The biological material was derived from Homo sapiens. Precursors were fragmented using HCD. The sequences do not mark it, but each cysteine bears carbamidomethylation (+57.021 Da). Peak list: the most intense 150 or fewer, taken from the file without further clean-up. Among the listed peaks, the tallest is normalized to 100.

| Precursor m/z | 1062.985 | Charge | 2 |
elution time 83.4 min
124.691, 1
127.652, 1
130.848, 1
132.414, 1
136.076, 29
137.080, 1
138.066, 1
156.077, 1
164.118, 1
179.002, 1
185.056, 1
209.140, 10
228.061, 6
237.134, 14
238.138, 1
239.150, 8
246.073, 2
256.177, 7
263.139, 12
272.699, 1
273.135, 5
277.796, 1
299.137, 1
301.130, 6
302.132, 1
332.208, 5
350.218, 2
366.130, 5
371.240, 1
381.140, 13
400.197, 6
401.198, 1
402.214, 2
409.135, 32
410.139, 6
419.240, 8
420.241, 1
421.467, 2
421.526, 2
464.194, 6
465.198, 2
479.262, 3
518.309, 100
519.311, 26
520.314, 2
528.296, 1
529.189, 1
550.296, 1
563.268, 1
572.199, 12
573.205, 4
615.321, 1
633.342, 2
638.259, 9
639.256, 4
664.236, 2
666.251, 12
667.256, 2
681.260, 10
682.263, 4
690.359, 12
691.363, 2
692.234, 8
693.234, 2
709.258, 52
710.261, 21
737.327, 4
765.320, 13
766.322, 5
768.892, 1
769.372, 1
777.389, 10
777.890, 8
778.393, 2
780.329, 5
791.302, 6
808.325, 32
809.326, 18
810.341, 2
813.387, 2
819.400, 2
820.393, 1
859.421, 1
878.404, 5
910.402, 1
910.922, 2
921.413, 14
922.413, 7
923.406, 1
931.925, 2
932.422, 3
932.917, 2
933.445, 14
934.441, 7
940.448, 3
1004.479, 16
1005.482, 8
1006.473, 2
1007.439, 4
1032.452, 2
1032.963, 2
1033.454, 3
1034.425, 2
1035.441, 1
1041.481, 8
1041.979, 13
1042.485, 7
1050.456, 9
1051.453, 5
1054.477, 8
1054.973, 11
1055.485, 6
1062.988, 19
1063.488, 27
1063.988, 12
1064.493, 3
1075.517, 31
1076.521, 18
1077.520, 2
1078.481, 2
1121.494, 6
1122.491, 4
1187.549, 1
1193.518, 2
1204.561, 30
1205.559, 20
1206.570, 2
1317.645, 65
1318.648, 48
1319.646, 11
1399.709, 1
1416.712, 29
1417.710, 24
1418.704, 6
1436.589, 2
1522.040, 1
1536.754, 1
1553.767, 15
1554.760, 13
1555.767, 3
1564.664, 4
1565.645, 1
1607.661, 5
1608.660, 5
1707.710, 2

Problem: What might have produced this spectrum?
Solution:
- [Carbamyl]-SDYYHVLEAANEGDVRPF (99%)

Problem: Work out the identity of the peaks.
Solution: 518.309 = y4; 1317.645 = y12; 709.258 = b5; 1318.648 = y12 isotope; 808.325 = b6; 409.135 = b3; 1075.517 = y10; 1204.561 = y11; 136.076 = Y immonium; 1416.712 = y13; 1063.488 = precursor++ isotope; 519.311 = y4 isotope; 1417.710 = y13 isotope; 710.261 = b5 isotope; 1205.559 = y11 isotope; 1062.988 = precursor++; 1076.521 = y10 isotope; 809.326 = b6 isotope; 1004.479 = y9; 1553.767 = y14; 933.445 = y8; 921.413 = b7; 237.134 = int HV; 381.140 = a3; 1554.760 = y14 isotope; 572.199 = b4; 263.139 = y2; 690.359 = y6; 1063.988 = precursor++ 2nd isotope; 1319.646 = y12 2nd isotope; 1054.973 = precursor-NH3++ isotope; 681.260 = a5; 777.389 = y14++; 209.140 = int HV-CO; 1050.456 = b8; 1054.477 = precursor-NH3++; 419.240 = y3; 1005.482 = y9 isotope; 777.890 = y14++ isotope; 922.413 = b7 isotope; 256.177 = int VR; 934.441 = y8 isotope; 301.130 = int YH; 1121.494 = b9; 400.197 = int YHV; 228.061 = b2-H2O; 410.139 = b3 isotope; 464.194 = int YYH; 1418.704 = y13 2nd isotope; 1607.661 = b14; 780.329 = a6; 1608.660 = b14 isotope; 1051.453 = b8 isotope; 273.135 = int YH-CO; 682.263 = a5 isotope; 573.205 = b4 isotope; 1122.491 = b9 isotope; 1064.493 = precursor++ 3rd isotope; 1555.767 = y14 2nd isotope; 940.448 = y16++; 479.262 = int HVLE; 932.422 = b16++ isotope; 819.400 = y7; 1206.570 = y11 2nd isotope; 350.218 = int HVL; 932.917 = b16++ 2nd isotope; 691.363 = y6 isotope; 778.393 = y14++ 2nd isotope; 633.342 = y5; 402.214 = y3-NH3; 1077.520 = y10 2nd isotope; 1032.452 = b8-H2O; 246.073 = b2; 931.925 = b16++; 465.198 = int YYH isotope; 520.314 = y4 2nd isotope; 1536.754 = y14-NH3; 615.321 = y5-H2O; 137.080 = Y immonium isotope; 420.241 = y3 isotope; 401.198 = int YHV isotope; 302.132 = int YH isotope; 238.138 = int HV isotope

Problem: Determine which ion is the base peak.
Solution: At m/z 518.309 the ion is y4, which denotes the last 4 residues (VRPF), charge 1+.

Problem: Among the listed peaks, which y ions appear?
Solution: y2, y3, y4, y5, y6, y7, y8, y9, y10, y11, y12, y13, y14 and y16.

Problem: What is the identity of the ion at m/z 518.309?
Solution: The peak at m/z 518.309 is assigned to y4, which represents the last 4 residues (VRPF), charge 1+.

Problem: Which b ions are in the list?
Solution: b2, b3, b4, b5, b6, b7, b8, b9, b14 and b16.